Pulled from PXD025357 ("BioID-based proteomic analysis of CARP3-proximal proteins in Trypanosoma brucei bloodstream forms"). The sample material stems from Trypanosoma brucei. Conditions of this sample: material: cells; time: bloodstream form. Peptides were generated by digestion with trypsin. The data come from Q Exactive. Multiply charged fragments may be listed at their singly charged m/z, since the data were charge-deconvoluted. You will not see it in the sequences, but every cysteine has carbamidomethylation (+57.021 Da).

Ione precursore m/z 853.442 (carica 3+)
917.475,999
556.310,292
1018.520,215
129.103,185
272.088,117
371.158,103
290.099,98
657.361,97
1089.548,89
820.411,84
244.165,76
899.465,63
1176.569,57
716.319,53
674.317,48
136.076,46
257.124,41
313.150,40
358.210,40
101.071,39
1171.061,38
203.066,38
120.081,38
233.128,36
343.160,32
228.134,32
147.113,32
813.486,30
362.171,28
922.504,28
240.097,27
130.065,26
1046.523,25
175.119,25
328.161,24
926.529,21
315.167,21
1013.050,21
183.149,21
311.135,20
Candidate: SDSVQQAGAKPLSLSATPYTPTNPK 0.99
PTMs: none
Molecular formula: C111H180N30O39
Explained intensity: 87%
Backbone bonds with an ion: 12 of 24
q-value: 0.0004
Protein: Eukaryotic translation initiation factor 4E, putative (Tb11.01.3630, Q383A4)
Position in protein: 112-136
Species: Trypanosoma brucei
Neutral mass: 2557.304 Da
Order taken from the database: S1-D2, V4-A7, G8-S15, P21-T22
Explained peaks:
- 147.113: y1
- 244.165: y2
- 358.210: y3
- 556.310: y5
- 657.361: y6
- 820.411: y7
- 917.475: y8
- 1018.520: y9
- 1089.548: y10
- 203.066: b2
- 290.099: b3
- 716.319: b7
- 129.103: y1-H2O
- 899.465: y8-H2O
- 1013.050: y20-NH3++
- 272.088: b3-H2O
- 371.158: b4-H2O
- 228.134: int VQ
- 257.124: int QQ
- 313.150: int PTN
- 315.167: int SVQ
- 328.161: int QQA
- 362.171: int TPY
- 674.317: int PYTPTN
- 101.071: imm Q
- 136.076: imm Y